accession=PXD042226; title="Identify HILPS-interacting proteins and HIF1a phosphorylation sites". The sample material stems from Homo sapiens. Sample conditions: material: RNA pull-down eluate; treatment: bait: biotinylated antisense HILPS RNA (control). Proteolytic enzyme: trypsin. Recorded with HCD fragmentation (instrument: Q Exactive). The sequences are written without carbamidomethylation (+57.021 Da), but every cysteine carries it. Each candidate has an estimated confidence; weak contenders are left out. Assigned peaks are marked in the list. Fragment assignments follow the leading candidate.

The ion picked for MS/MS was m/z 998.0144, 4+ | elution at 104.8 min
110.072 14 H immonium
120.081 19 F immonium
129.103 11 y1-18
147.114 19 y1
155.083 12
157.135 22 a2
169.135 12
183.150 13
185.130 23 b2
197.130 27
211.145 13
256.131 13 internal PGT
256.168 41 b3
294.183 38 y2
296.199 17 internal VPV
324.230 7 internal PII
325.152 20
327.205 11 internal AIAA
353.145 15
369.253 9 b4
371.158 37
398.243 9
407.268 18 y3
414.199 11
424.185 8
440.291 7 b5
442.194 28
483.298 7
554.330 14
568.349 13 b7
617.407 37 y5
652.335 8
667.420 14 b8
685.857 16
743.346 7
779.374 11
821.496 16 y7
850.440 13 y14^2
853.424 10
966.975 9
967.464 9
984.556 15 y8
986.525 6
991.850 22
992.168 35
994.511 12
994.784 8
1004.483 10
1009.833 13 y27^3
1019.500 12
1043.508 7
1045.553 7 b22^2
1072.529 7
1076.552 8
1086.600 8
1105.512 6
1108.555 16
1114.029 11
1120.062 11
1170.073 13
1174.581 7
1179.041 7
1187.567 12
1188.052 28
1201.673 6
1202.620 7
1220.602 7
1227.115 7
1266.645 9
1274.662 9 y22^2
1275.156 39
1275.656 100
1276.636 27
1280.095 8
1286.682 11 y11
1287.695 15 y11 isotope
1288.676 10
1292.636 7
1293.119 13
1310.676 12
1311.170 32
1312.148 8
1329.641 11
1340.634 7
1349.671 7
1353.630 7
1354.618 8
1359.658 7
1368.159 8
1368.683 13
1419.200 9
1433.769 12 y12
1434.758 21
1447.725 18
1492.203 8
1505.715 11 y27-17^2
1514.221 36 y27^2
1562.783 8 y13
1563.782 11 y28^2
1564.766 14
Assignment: AIAIAAGVPVVPGTDAPITSLHEAHEFSNTYGFPIIFK + a potassium ion in place of a proton (+37.956 Da) (site open)
Confidence: good, 90%
Source protein: Pyruvate carboxylase, mitochondrial (PC, P11498)
Protein's organism: Homo sapiens
Measured neutral mass: 3988.028 Da